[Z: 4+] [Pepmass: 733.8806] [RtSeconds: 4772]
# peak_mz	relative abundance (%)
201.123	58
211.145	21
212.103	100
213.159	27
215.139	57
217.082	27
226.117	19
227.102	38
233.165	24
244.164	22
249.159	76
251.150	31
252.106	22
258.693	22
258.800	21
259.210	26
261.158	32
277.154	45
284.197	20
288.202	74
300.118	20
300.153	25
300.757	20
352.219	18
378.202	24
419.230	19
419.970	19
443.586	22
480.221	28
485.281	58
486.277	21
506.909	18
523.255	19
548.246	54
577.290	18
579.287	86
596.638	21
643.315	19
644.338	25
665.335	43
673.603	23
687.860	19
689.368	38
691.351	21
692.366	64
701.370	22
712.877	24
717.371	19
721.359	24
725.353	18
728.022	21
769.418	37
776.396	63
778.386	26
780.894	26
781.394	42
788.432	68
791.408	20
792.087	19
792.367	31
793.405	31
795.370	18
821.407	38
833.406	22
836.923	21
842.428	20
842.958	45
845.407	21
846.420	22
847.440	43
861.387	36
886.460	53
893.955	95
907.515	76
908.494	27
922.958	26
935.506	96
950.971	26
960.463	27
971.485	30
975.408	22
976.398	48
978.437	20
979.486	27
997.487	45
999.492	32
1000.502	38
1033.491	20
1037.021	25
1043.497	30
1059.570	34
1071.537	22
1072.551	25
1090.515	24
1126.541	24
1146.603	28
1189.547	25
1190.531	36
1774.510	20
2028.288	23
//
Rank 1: IRLGQYGFPNPEWSEVSEDAKQLIR (good, 90%)
Theoretical neutral mass: 2931.4879 Da
Error: +1.8 ppm
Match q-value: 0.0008
Protein's organism: Homo sapiens
Observed mass: 2931.493 Da
Peak labels: y2 at 288.20; y11^2 at 644.34; y12^2 at 687.86; y13^2 at 780.89; y13^2 13C at 781.39; b7 at 788.43; y14-NH3^2 at 836.92; y14^2 at 845.41; y15^2 at 893.96; b8 at 935.51; y16^2 at 950.97; y17^2 at 999.49; y9 at 1059.57; b10 at 1146.60

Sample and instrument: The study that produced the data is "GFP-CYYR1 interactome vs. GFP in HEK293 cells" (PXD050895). The sample originates from Homo sapiens. Sample details: strain: HEK293; material: cell lysate; extract: GFP-Trap affinity pull-down. The protease used was trypsin. Data were collected with HCD fragmentation on Q Exactive HF-X.